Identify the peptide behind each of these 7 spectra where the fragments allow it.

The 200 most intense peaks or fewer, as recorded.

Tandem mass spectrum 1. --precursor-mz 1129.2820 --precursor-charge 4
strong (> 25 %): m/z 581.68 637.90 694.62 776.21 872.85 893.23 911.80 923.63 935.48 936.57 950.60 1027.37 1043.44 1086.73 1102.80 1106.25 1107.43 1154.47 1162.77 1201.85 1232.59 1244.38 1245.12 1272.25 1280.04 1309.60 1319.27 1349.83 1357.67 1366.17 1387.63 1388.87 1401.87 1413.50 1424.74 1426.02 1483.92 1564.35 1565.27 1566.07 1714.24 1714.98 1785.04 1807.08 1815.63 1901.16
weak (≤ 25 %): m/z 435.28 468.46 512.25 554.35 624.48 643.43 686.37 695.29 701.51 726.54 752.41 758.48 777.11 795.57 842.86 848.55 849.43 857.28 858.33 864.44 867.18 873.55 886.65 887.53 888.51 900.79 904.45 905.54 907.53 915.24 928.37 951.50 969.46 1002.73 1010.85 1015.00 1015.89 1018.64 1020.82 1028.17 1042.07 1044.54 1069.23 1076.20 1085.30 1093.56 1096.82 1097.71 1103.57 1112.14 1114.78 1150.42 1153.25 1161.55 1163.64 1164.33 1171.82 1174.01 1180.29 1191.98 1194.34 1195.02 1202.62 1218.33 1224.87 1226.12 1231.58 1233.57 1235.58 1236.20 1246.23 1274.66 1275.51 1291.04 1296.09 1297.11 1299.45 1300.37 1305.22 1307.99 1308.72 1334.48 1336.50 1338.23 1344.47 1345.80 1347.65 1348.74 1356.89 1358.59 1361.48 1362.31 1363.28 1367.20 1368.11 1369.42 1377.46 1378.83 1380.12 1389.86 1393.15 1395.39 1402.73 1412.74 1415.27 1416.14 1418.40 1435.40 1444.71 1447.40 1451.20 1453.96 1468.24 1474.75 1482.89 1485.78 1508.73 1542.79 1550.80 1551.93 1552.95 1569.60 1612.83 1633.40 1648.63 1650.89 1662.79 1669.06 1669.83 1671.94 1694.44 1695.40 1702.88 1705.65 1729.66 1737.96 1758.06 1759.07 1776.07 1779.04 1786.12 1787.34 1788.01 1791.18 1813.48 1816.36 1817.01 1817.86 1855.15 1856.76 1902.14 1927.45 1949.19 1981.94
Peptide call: unassigned

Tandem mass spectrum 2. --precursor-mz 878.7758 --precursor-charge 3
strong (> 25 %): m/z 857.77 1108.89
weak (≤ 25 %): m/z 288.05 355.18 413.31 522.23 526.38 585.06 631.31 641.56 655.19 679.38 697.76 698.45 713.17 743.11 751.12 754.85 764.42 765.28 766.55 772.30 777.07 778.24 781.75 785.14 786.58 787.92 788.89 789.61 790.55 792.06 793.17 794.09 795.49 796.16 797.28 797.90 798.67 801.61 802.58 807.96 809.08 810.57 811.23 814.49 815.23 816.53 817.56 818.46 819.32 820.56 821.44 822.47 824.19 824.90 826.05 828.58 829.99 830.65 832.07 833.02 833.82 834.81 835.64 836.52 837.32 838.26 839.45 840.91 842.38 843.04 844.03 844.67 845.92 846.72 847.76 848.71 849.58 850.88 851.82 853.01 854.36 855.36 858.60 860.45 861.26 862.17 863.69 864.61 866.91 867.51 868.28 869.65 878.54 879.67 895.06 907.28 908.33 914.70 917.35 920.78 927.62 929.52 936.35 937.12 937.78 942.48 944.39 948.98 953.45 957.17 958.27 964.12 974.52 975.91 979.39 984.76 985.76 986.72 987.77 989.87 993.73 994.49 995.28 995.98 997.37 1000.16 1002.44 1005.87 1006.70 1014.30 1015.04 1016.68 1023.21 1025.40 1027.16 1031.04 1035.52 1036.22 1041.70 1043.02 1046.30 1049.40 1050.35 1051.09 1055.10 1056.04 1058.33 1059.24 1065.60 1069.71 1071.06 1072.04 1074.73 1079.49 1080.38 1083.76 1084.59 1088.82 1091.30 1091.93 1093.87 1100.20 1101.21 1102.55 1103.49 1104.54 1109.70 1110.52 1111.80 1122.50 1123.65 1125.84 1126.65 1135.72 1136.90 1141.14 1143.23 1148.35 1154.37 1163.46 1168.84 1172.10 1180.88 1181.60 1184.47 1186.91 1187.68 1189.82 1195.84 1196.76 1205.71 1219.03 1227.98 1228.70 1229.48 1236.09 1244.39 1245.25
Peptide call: M(ox)PC(pam)TEDYLSLILNRLC(cam)VLHEK (0.85)
PTMs: oxidation on M1, propionamide on C3 and carbamidomethylation on C16; Bond coverage: 7 of 20; Residues whose order the peaks leave open: Y7-L8, S9-K21
Assignments: y13^2 (797.90), y20^3 (829.99), y15^2 (936.35), y16^2 (993.73), y17^2 (1058.33), y18^2 (1108.89), y19^2 (1195.84), y20^2 (1244.39)

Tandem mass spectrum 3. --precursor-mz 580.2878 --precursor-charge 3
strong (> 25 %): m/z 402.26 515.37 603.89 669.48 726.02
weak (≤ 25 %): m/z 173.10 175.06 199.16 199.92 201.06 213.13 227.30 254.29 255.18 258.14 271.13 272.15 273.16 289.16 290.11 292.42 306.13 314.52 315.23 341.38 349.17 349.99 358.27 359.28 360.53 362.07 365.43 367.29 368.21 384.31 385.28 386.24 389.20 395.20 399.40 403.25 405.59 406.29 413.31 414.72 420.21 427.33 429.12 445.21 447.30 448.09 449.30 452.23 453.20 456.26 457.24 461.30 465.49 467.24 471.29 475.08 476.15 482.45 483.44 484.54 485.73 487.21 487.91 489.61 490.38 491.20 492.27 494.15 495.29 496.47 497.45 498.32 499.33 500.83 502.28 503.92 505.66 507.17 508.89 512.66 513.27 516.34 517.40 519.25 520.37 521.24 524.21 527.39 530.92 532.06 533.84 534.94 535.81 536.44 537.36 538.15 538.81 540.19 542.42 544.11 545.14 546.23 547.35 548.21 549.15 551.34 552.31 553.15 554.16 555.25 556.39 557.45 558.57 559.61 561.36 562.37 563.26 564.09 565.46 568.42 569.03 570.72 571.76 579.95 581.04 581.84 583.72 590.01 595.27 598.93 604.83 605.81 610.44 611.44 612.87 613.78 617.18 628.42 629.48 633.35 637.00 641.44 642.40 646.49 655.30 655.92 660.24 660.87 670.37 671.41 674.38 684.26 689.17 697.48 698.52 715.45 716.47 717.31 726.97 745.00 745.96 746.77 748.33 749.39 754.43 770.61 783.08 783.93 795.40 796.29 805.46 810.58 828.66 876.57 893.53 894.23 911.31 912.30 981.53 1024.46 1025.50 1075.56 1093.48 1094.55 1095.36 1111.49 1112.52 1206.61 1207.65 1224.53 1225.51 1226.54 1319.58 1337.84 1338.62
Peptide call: MPC(cam)TE(me)DYLSLILNR (0.45); or MPC(cam)TED(me)YLSLILNR (0.35)
The doubt is over which residue is modified.
Assignments for the leading candidate: y2-NH3 (272.15), y2 (289.16), y6^2 (358.27), y3-NH3 (385.28), y3-NH3 13C (386.24), y3 (402.26), y3 13C (403.25), y7^2 (414.72), y4-NH3 (498.32), y4-NH3 13C (499.33), b8^2 (512.66), y4 (515.37), y4 13C (516.34), b9-H2O^2 (547.35), b9^2 (556.39), b10-H2O^2 (603.89), b10^2 (612.87), y5 (628.42), y5 13C (629.48), b11-H2O^2 (660.24), b11^2 (669.48), y6 (715.45), y6 13C (716.47), b12^2 (726.02), b6 (748.33), b6 13C (749.39), b7 (911.31), b7 13C (912.30), b8 (1024.46), b8 13C (1025.50), b9-H2O (1093.48), b9-H2O 13C (1094.55), b9 (1111.49), b9 13C (1112.52), b10 (1224.53), b10 13C (1225.51)

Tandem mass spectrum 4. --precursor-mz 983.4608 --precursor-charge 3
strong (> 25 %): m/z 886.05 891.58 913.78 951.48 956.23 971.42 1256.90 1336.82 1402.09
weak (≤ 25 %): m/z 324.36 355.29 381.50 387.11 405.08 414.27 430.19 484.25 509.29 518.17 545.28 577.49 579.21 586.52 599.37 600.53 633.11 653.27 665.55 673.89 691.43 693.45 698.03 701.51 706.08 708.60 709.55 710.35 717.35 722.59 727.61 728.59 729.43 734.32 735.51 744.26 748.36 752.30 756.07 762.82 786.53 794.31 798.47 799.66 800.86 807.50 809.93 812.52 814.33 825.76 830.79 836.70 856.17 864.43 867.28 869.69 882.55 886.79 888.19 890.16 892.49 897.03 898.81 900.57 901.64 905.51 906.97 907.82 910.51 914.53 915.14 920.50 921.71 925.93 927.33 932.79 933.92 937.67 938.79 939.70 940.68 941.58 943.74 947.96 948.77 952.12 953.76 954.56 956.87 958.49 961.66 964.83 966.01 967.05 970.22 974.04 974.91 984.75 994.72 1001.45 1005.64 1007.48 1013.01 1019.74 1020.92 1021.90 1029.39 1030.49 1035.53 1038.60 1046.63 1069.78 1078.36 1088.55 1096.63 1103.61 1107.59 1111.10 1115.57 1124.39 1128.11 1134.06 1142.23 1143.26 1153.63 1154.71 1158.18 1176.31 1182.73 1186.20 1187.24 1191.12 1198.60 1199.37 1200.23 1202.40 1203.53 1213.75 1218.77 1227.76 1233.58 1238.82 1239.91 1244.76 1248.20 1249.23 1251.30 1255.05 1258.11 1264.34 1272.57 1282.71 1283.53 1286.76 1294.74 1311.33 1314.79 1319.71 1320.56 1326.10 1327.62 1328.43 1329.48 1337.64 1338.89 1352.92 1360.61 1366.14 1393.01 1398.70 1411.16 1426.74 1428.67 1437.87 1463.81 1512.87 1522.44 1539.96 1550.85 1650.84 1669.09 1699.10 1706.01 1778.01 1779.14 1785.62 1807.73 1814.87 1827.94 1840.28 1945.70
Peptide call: YIC(cam)DNQDTISSKLKEC(triox)C(cam)DKPLLEK (0.85)
PTMs: carbamidomethylation on C3, trioxidation on C16 and carbamidomethylation on C17; Bond coverage: 11 of 23; Residues whose order the peaks leave open: Y1-I2, N5-Q6, T8-I9, S10-K14, C16-D18, P20-E23
Assignments: y5 (599.37), y5 13C (600.53), y6 (727.61), y6 13C (728.59), b6 (794.31), y22^3 (891.58), b15^2 (898.81), y15^2 (913.78), y17^2 (1020.92), y18^2 (1078.36), y9 (1153.63), y9 13C (1154.71), y20^2 (1199.37), y21^2 (1256.90), y10 (1282.71), y22-H2O^2 (1327.62), y22^2 (1336.82), b23^2 (1402.09)

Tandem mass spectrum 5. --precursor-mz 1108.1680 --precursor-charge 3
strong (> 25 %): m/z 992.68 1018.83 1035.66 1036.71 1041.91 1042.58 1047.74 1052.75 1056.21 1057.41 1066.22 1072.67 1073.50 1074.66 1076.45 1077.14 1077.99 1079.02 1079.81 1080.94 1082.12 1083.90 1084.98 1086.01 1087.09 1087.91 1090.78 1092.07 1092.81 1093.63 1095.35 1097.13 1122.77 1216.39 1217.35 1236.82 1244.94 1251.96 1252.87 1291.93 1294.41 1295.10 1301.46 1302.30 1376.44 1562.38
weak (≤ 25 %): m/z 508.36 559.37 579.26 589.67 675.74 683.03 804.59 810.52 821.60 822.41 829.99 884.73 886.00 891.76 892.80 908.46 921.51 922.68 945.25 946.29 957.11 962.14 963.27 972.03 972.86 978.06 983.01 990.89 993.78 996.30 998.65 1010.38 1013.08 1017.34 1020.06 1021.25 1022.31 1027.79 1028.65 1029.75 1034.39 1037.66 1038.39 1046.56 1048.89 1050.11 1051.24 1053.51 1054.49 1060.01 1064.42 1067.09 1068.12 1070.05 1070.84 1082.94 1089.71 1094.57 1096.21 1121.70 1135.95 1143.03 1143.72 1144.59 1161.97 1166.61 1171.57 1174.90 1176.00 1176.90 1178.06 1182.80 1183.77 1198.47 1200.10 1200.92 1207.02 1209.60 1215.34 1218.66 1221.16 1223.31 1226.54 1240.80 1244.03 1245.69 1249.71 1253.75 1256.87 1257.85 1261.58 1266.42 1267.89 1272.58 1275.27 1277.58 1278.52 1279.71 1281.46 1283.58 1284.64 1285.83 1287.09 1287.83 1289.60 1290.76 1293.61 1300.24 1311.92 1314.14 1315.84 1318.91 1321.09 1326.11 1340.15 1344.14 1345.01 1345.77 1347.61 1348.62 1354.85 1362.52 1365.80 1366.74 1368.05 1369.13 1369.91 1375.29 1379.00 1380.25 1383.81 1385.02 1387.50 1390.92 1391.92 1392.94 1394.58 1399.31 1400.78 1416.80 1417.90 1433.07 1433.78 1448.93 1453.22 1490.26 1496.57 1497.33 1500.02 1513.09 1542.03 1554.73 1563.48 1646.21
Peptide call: none found

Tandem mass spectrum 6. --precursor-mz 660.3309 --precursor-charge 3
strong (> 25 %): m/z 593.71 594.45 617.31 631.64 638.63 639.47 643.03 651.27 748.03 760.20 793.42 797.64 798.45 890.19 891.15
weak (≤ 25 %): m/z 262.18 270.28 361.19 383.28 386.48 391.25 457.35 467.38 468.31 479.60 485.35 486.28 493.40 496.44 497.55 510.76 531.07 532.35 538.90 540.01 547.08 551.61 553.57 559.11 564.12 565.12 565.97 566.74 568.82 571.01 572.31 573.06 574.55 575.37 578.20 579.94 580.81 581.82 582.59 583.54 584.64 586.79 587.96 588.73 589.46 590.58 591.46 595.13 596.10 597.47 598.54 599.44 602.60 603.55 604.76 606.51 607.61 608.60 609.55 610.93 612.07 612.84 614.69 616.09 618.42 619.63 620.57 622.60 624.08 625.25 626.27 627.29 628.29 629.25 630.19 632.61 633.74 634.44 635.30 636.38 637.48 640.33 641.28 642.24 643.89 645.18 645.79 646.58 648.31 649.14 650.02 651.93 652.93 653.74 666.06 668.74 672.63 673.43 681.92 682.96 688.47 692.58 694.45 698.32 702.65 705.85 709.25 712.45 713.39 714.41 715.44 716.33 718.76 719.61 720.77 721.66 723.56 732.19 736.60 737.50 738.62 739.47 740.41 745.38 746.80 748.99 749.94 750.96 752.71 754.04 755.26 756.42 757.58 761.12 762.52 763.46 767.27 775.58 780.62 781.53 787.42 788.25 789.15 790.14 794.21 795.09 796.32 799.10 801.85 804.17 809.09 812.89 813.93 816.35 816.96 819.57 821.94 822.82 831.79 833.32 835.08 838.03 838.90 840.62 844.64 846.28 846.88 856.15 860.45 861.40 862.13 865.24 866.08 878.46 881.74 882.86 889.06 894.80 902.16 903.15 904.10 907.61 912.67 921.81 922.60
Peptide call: SLGKVGTRC(cam)C(pam)TKPESER (0.60)
Assignments: b5-H2O (467.38), b5 (485.35), b5 13C (486.28), y15^3 (593.71), y5 (617.31), y5 13C (618.42), y16^3 (631.64), b12^2 (681.92), y12^2 (748.03), y13^2 (797.64), y15^2 (890.19), b16^2 (903.15)

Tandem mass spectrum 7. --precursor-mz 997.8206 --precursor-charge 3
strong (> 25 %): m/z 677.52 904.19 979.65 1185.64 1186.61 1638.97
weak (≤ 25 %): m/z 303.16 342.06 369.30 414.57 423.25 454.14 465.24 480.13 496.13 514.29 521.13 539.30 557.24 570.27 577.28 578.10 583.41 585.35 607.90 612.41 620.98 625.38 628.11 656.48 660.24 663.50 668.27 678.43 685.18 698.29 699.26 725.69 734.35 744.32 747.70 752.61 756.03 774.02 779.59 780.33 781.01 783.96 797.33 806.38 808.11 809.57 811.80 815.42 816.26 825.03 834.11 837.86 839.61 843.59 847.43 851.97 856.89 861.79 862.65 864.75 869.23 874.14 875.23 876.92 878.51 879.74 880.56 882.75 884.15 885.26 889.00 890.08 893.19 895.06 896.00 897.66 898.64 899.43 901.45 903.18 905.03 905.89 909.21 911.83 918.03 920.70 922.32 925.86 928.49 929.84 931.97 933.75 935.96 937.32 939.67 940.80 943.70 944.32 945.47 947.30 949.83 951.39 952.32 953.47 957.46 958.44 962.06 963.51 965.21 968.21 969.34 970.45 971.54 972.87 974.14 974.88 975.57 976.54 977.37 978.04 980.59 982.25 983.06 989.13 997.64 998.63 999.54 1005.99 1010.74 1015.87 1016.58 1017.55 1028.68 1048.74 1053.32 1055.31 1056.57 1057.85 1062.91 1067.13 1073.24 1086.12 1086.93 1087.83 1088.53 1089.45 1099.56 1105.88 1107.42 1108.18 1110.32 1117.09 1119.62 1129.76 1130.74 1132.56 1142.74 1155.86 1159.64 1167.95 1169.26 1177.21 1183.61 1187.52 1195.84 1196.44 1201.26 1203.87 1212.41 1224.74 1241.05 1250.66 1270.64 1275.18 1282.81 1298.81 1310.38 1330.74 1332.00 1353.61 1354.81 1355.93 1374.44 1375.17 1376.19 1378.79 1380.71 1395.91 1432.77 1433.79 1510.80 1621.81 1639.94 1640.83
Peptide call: SHC(cam)IAEVEKDAIPENLPPLTADFAED(-h2o)K (0.25); or SHC(cam)IAEVEKDAIPENLPPLTADFAE(-h2o)DK (0.05)
The doubt is over which residue is modified.
Assignments for the leading candidate: b11^2 (620.98), b12^2 (677.52), b6 (698.29), b6 13C (699.26), b7 (797.33), b15^2 (847.43), y8 (878.51), y17-H2O^2 (903.18), b16^2 (904.19), b17^2 (952.32), y10 (1088.53), y11 (1185.64), y11 13C (1186.61), y12 (1298.81), b24^2 (1310.38), b12 (1353.61), b13-H2O (1432.77), b13-H2O 13C (1433.79), y15 (1638.97), y15 13C (1639.94)

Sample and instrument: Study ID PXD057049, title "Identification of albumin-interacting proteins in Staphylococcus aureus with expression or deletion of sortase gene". This one is from Staphylococcus aureus. Sample details: genotype: srtA deletion; treatment: albumin bait; extract: albumin pull-down. The peptides result from digestion with trypsin. Setup: LTQ Orbitrap Elite, CID. Fragment masses are of low resolution, good to about 0.5 m/z.